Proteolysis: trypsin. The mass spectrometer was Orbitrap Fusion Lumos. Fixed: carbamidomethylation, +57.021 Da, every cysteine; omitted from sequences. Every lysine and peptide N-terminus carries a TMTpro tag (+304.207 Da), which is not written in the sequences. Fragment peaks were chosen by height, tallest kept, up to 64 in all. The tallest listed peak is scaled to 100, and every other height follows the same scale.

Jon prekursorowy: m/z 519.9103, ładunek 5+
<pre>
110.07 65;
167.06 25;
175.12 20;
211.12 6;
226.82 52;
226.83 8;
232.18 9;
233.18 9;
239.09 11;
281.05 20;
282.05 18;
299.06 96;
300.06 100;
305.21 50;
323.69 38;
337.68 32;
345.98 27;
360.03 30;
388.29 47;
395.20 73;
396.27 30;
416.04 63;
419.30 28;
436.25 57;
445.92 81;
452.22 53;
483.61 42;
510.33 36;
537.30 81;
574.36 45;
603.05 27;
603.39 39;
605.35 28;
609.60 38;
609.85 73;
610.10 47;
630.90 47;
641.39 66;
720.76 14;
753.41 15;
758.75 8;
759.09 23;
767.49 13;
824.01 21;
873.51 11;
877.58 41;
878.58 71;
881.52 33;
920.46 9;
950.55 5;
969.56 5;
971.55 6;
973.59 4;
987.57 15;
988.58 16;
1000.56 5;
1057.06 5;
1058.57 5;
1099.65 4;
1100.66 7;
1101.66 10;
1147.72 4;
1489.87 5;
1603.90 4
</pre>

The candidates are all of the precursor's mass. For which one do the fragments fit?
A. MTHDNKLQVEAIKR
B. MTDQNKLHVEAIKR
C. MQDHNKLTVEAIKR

A. Ion types: b and y; matched: 16 for A, 6 for B and 5 for C.

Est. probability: 99%
Explained peaks:
110.07  imm H
175.12  y1
305.21  tag ion
337.68  b3^2
395.20  b4^2
396.27  y4^2
436.25  b1
445.92  b6^3
452.22  b5^2
483.61  b7^3
510.33  y6^2
537.30  b2
574.36  y7^2
603.05  y10^3
603.39  y10^3 13C
630.90  y8^2
641.39  y11^3
720.76  y13^3
1147.72  y7